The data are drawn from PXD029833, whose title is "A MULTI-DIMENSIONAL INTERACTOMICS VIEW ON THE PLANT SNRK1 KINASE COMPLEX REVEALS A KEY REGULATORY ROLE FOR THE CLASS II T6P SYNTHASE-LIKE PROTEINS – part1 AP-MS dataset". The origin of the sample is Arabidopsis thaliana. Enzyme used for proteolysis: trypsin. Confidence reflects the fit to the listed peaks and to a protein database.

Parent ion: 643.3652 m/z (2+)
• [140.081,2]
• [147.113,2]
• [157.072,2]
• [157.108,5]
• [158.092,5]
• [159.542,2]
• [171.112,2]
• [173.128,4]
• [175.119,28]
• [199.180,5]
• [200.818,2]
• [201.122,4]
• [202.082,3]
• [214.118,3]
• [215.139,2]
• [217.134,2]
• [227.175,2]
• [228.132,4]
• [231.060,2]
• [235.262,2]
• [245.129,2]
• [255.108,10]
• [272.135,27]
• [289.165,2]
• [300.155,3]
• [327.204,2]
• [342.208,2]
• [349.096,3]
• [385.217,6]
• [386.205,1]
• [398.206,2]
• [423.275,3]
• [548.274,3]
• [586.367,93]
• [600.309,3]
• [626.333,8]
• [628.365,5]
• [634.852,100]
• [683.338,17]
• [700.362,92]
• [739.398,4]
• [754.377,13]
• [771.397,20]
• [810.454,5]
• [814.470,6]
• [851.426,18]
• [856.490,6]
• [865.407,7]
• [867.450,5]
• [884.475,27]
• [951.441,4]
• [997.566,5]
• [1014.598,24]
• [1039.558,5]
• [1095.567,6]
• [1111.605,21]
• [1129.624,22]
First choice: RDSLIDALLNR
Confidence: confident
Theoretical neutral mass: 1284.7150 Da; Error: +0.7 ppm; Residues whose order the peaks leave open: S3-L4, I5-D6
Marked peaks: 634.85 -> p-NH3²⁺; 586.37 -> y5; 700.36 -> b6; 175.12 -> y1; 884.48 -> b8; 272.14 -> b2; 1014.60 -> y9; 1129.62 -> y10; 1111.61 -> b10; 771.40 -> b7; 683.34 -> b6-NH3; 754.38 -> b7-NH3; 255.11 -> b2-NH3; 385.22 -> y3-NH3; 856.49 -> a8; 814.47 -> y7; 199.18 -> internal LI-CO; 158.09 -> y1-NH3; 157.11 -> y1-H2O; 997.57 -> b9; 867.45 -> b8-NH3; 201.12 -> internal SL; 173.13 -> internal SL-CO; 300.16 -> internal IDA; 289.17 -> y2; 227.18 -> internal LI; 386.21 -> b7²⁺